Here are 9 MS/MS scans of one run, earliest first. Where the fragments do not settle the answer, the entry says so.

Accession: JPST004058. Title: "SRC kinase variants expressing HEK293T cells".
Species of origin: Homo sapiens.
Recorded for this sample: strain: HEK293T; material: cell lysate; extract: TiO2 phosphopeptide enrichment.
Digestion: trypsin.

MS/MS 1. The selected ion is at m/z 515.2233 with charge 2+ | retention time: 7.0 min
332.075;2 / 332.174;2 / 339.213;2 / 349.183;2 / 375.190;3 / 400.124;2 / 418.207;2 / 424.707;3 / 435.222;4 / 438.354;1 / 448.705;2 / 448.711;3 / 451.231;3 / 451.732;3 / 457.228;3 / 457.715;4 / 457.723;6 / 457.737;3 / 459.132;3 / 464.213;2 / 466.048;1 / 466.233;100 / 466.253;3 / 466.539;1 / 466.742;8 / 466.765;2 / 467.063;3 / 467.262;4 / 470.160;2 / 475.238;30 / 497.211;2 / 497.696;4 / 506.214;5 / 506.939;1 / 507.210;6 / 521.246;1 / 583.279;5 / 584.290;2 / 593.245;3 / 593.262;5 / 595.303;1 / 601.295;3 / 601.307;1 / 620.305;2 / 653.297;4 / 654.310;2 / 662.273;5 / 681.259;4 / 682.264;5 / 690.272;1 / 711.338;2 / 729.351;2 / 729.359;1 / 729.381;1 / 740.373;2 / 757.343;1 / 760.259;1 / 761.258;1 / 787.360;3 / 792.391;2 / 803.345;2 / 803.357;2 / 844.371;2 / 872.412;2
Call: RLS[Phospho]EDSSR [secure, 99%]
PTMs: phosphorylation on S3
Theoretical neutral mass: 1028.4288 Da
Precursor mass error: +3.1 ppm
Bonds covered: 4 of 7
Source protein: Protein Mis18-alpha (MIS18A, Q9NYP9)
Organism: Homo sapiens
Identified fragments: 349.183 (y3), 464.213 (y4), 593.245 (y5), 760.259 (y6), 681.259 (b5), 662.273 (y6-H3PO4), 339.213 (b3-H3PO4), 583.279 (b5-H3PO4), 757.343 (b7-H3PO4), 466.233 (precursor-H3PO4 2+), 506.214 (precursor-H2O 2+)

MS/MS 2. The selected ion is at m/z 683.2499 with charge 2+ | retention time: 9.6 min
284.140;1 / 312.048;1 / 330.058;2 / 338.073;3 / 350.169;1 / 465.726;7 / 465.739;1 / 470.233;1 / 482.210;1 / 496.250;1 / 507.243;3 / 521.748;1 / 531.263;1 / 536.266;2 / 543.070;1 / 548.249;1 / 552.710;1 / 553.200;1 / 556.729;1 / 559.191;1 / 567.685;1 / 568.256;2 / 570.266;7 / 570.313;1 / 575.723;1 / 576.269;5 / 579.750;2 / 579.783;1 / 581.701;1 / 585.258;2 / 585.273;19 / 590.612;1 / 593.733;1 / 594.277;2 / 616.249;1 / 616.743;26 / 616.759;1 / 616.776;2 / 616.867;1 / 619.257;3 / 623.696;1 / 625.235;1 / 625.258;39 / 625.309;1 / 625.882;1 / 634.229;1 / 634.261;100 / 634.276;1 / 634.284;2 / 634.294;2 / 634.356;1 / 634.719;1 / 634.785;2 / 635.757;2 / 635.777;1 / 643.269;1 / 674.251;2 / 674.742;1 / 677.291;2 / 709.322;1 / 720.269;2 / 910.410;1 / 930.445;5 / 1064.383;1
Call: S[Phospho]ST[Phospho]PRESPC[Carbamidomethyl]GK [favoured, 75%] / SS[Phospho]T[Phospho]PRESPC[Carbamidomethyl]GK [outside chance, 15%]
Identified fragments for the leading candidate: 548.249 (y5), 677.291 (y6), 930.445 (y8), 465.726 (y8 2+), 507.243 (y9-H3PO4 2+), 338.073 (b3-H3PO4), 720.269 (b6-H3PO4), 1064.383 (b9-H3PO4), 634.261 (precursor-H3PO4 2+), 674.251 (precursor-H2O 2+), 674.742 (precursor-NH3 2+), 470.233 (int(PRES))

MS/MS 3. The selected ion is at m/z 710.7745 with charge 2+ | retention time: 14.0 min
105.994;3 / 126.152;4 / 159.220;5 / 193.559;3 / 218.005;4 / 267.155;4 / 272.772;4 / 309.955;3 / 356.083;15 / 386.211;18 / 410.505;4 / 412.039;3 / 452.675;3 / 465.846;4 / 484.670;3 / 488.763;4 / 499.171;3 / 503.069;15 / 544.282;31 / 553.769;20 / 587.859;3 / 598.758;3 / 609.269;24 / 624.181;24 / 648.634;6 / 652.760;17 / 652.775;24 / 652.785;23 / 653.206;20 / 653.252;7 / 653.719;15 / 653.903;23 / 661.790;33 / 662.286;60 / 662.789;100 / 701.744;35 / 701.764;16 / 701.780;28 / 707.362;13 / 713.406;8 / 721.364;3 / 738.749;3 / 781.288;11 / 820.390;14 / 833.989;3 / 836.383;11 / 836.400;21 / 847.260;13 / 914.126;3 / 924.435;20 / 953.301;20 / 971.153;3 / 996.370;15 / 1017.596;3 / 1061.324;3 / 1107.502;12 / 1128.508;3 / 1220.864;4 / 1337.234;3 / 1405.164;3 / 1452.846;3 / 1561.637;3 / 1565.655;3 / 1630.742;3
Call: S[Phospho]ESGGSEYGTGPGR [outside chance, 30%] / SES[Phospho]GGSEYGTGPGR [outside chance, 15%] / SESGGS[Phospho]EYGTGPGR [outside chance, 15%]
Identified fragments for the leading candidate: 386.211 (y4), 544.282 (y6), 836.383 (y8), 356.083 (a3), 661.790 (precursor-H3PO4 2+), 701.764 (precursor-H2O 2+)

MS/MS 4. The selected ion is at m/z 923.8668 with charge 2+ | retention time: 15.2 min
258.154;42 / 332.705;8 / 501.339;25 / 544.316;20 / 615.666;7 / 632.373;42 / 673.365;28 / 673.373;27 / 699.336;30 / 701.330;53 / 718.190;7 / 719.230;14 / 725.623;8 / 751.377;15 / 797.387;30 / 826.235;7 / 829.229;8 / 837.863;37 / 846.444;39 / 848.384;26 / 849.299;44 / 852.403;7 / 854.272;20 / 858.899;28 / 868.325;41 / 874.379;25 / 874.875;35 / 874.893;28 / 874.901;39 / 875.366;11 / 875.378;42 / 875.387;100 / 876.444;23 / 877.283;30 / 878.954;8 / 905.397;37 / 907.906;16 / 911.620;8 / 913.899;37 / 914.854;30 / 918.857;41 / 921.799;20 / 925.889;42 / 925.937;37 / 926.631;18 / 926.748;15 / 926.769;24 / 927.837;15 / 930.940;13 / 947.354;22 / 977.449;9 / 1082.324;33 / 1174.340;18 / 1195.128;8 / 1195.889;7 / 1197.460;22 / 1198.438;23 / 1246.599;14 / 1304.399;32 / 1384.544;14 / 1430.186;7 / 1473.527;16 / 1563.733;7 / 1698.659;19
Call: S[Phospho]TC[Carbamidomethyl]GDSEVEEESPGKR [probable, 85%]
PTMs: phosphorylation on S1 and carbamidomethylation on C3
Theoretical neutral mass: 1845.7088 Da
Precursor mass error: +5.5 ppm
Bonds covered: 3 of 15
Source protein: Bromodomain-containing protein 1 (BRD1, O95696)
Organism: Homo sapiens
Identified fragments: 544.316 (y5), 673.365 (y6), 1246.599 (y11), 1174.340 (b10), 719.230 (b7-H3PO4), 947.354 (b9-H3PO4), 874.875 (precursor-H3PO4 2+), 914.854 (precursor-H2O 2+)

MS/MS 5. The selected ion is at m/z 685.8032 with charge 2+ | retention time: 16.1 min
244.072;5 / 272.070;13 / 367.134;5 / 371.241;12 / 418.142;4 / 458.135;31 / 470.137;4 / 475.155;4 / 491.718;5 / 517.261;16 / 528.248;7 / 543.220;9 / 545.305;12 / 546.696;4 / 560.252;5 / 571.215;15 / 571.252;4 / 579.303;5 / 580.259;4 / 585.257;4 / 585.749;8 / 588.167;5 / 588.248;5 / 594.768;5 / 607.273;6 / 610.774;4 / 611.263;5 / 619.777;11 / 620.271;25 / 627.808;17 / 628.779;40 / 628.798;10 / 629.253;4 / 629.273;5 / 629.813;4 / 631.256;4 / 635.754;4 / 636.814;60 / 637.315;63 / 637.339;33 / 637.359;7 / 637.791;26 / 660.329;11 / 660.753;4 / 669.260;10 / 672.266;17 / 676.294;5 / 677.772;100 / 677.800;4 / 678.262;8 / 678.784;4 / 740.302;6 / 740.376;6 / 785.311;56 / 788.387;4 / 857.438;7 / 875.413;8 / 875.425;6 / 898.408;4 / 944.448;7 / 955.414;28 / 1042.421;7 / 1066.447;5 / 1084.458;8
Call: LSQS[Phospho]SQDSSPVR [probable, 95%]
PTMs: phosphorylation on S4
Theoretical neutral mass: 1369.5875 Da
Precursor mass error: +3.2 ppm
Bonds covered: 8 of 11
Source protein: Histone acetyltransferase KAT7 (KAT7, O95251)
Organism: Homo sapiens
Identified fragments: 371.241 (y3), 545.305 (y5), 660.329 (y6), 788.387 (y7), 875.425 (y8), 1042.421 (y9), 585.749 (y10 2+), 629.253 (y11 2+), 944.448 (y9-H3PO4), 636.814 (precursor-H3PO4 2+), 637.315 (precursor-H3PO4 2+ iso1)

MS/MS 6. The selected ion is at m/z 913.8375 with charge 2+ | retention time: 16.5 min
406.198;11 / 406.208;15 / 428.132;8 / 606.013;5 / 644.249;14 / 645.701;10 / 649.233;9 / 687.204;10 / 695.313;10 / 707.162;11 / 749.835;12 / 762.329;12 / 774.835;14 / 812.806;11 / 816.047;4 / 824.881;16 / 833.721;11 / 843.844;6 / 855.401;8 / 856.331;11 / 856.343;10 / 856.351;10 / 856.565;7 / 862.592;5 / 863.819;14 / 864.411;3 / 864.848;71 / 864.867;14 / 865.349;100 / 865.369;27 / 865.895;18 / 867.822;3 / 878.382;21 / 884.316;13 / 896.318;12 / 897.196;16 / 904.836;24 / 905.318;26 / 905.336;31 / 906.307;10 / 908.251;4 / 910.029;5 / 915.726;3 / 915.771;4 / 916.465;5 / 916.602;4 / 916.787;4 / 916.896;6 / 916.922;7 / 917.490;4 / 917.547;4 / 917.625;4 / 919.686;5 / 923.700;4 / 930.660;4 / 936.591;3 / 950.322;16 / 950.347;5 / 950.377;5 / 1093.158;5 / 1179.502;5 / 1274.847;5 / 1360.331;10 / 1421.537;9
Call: DSYSSSRS[Phospho]DLY[Phospho]SSGR [uncertain, 45%] / DSY[Phospho]SSSRSDLY[Phospho]SSGR [outside chance, 15%] / DSYSSS[Phospho]RSDLY[Phospho]SSGR [outside chance, 15%] / DSYSS[Phospho]SRSDLY[Phospho]SSGR [outside chance, 5%]
Source protein: RNA-binding motif protein, X chromosome (RBMX, P38159)
Organism: Homo sapiens
Identified fragments for the leading candidate: 406.208 (y4), 649.233 (y5), 762.329 (y6), 644.249 (y10 2+), 812.806 (y13 2+), 856.331 (y14 2+), 950.322 (b8), 864.848 (precursor-H3PO4 2+), 904.836 (precursor-H2O 2+), 905.318 (precursor-NH3 2+), 865.349 (precursor-H3PO4 2+ iso1), 905.336 (precursor-H2O 2+ iso1)

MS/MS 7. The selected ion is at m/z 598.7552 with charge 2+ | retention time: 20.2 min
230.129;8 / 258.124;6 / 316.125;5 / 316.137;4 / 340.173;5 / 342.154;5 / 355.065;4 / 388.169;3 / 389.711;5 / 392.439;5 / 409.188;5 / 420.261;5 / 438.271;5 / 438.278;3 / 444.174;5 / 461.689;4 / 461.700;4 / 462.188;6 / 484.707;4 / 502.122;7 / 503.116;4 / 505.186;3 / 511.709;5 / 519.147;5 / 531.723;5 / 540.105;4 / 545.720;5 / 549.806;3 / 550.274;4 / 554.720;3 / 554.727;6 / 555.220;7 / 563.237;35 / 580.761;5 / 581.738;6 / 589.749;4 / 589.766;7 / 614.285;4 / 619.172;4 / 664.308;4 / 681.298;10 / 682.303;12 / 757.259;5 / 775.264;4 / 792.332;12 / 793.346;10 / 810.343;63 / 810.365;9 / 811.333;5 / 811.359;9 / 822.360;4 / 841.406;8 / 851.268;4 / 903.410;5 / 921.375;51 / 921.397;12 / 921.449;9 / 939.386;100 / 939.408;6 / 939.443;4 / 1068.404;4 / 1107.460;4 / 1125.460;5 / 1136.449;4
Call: AWEEY[Phospho]YKK [probable, 95%]
PTMs: phosphorylation on Y5
Theoretical neutral mass: 1195.4951 Da
Precursor mass error: +0.6 ppm
Bonds covered: 5 of 7
Identified fragments: 438.271 (y3), 681.298 (y4), 810.343 (y5), 939.386 (y6), 1125.460 (y7), 563.237 (y7 2+), 258.124 (b2), 420.261 (y3-H2O), 792.332 (y5-H2O), 921.375 (y6-H2O), 1107.460 (y7-H2O), 554.720 (y7-NH3 2+), 230.129 (a2), 589.749 (precursor-H2O 2+), 502.122 (int(EEY[Phospho]))

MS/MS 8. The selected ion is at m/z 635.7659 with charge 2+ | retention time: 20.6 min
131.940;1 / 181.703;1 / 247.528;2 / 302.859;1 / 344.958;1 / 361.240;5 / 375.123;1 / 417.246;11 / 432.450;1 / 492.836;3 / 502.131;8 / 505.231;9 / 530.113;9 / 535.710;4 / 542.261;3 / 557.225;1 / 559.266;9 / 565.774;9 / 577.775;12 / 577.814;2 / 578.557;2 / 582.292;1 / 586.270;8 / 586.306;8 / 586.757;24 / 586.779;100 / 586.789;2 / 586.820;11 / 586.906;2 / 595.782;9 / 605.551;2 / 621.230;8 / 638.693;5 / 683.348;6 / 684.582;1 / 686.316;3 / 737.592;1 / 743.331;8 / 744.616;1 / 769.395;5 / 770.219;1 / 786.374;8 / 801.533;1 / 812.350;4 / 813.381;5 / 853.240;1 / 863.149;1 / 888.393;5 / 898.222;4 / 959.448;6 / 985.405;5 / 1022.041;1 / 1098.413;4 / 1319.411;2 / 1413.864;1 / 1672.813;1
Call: GLDEDRGS[Phospho]WR [probable, 90%]
PTMs: phosphorylation on S8
Theoretical neutral mass: 1269.5139 Da
Precursor mass error: +2.6 ppm
Bonds covered: 3 of 9
Source protein: Eukaryotic translation initiation factor 3 subunit A (EIF3A, Q14152)
Organism: Homo sapiens
Identified fragments: 985.405 (y7), 686.316 (b6), 743.331 (b7), 812.350 (b8-H3PO4), 586.779 (precursor-H3PO4 2+)

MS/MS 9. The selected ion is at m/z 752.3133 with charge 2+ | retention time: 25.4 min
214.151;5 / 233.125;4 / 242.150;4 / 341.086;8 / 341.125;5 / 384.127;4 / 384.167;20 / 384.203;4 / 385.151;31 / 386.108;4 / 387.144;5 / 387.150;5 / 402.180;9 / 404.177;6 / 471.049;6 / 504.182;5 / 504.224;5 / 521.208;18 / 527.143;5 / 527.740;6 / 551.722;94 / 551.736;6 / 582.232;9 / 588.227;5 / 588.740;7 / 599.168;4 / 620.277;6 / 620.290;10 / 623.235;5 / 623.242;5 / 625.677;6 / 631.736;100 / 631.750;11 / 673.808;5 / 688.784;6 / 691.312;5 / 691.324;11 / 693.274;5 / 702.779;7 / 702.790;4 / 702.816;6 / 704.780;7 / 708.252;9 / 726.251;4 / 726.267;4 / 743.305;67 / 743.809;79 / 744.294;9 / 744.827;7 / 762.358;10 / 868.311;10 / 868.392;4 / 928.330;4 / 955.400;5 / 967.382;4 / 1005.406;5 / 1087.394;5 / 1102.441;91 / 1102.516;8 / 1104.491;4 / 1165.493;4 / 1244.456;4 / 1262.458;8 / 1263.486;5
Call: QLC[Carbamidomethyl]PY[Phospho]AAVGEC[Carbamidomethyl]R [secure, 99%]
PTMs: carbamidomethylation on C3, phosphorylation on Y5 and carbamidomethylation on C11
Theoretical neutral mass: 1502.6047 Da
Precursor mass error: +4.9 ppm
Bonds covered: 7 of 11
Source protein: E3 ubiquitin-protein ligase makorin-1 (MKRN1, Q9UHC7)
Organism: Homo sapiens
Identified fragments: 521.208 (y4), 620.277 (y5), 691.324 (y6), 762.358 (y7), 1005.406 (y8), 1102.441 (y9), 551.722 (y9 2+), 1262.458 (y10), 631.736 (y10 2+), 242.150 (b2), 402.180 (b3), 504.182 (y4-NH3), 1244.456 (y10-H2O), 623.235 (y10-NH3 2+), 384.167 (b3-H2O), 385.151 (b3-NH3), 214.151 (a2), 743.305 (precursor-H2O 2+), 743.809 (precursor-NH3 2+), 341.086 (int(PY[Phospho])), 386.108 (int(Y[Phospho]AA)), 582.232 (int(PY[Phospho]AAV))